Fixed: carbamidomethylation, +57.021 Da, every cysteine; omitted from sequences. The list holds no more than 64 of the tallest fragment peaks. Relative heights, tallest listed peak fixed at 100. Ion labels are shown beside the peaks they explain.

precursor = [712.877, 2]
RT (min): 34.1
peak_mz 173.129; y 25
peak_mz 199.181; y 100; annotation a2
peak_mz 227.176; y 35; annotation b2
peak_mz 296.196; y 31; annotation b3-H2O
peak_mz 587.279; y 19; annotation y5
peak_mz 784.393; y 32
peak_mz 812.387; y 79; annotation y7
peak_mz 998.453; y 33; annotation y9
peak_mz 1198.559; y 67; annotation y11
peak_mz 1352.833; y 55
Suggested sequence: LISIGEPQPDAT(fo)R, 0.35
Measured neutral mass: 1423.739 Da

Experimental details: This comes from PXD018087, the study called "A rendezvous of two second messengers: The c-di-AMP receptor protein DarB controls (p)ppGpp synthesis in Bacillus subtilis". The sample material stems from Bacillus subtilis subsp. subtilis str. 168. Conditions of this sample: strain: 168; material: affinity pull-down eluate; extract: SDS-PAGE gel band, in-gel trypsin digest. Proteolysis was carried out with trypsin. Peptide fragmentation: HCD.